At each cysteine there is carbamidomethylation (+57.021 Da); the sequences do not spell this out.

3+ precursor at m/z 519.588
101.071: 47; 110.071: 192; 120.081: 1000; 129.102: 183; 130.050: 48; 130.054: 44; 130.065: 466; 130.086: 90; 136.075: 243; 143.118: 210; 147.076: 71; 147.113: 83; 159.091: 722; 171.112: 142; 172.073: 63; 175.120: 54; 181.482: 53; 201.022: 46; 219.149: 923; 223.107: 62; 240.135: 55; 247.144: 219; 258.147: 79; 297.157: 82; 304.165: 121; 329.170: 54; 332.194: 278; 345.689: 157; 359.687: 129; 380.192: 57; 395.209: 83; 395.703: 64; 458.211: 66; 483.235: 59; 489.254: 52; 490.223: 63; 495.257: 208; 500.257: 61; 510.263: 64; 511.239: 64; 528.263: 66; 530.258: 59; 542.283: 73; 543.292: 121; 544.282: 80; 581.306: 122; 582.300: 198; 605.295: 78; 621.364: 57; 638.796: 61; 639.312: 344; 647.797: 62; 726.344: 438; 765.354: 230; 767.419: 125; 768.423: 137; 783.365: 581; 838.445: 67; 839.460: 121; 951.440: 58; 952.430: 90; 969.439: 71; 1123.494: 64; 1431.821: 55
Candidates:
* FVGLGNWGSGSYGQK	99%
Molecular formula: C71H101N19O21; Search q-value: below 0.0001; Protein: acid phosphatase (GAP50, A0A125YT84); Position in protein: 54-68; Organism: Toxoplasma gondii; Stretches of unproven order: F1-V2, L4-N6, G10-S11, G13-Q14
Interpreted peaks: 101.071 -> immonium Q, 120.081 -> immonium F, 129.102 -> y1-H2O, 130.086 -> y1-NH3, 136.075 -> immonium Y, 143.118 -> internal GL-CO, 147.113 -> y1, 159.091 -> immonium W, 171.112 -> internal GL, 172.073 -> internal GN, 219.149 -> a2, 247.144 -> b2, 258.147 -> y2-NH3, 304.165 -> b3, 332.194 -> y3, 495.257 -> y4, 639.312 -> y6, 726.344 -> y7, 765.354 -> y8-H2O, 783.365 -> y8, 951.440 -> y9-H2O, 969.439 -> y9

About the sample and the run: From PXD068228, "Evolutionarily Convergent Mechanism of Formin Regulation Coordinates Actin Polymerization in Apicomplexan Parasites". The sample was prepared from Toxoplasma gondii ME49. Conditions of this sample: strain: ME49; extract: in-gel tryptic digest. Enzyme: trypsin. Data acquired on Orbitrap Eclipse.